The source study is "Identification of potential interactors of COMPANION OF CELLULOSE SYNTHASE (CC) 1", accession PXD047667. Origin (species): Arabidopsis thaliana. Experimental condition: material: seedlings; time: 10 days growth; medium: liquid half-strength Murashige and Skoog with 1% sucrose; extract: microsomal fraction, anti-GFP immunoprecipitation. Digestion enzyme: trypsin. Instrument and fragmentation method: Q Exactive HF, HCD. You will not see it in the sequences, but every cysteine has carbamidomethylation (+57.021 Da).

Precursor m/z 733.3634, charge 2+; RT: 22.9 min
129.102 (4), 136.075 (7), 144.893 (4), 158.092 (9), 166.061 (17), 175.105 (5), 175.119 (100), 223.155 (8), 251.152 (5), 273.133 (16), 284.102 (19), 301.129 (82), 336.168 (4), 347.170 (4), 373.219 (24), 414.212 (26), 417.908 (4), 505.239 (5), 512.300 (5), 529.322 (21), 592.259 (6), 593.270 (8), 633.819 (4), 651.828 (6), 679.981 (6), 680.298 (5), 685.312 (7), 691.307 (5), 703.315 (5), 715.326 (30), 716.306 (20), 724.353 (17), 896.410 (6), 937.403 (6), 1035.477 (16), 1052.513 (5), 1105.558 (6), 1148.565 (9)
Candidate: YHLGTSYDRPTR
Match confidence: almost certain, 99%
Calculated mass: 1464.7110 Da
Backbone bonds with an ion: 6 of 11
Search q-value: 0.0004
Precursor neutral mass: 1464.712 Da
What each peak is: [(136.075, "imm. Y"), (158.092, "y1-NH3"), (175.119, "y1"), (223.155, "int HL-CO"), (251.152, "int HL"), (273.133, "a2"), (301.129, "b2"), (373.219, "y3"), (414.212, "b3"), (512.300, "y4-NH3"), (529.322, "y4"), (651.828, "y11(2+)"), (724.353, "precursor-H2O(2+)"), (937.403, "b8"), (1035.477, "y9-NH3"), (1052.513, "y9"), (1148.565, "y10-NH3")]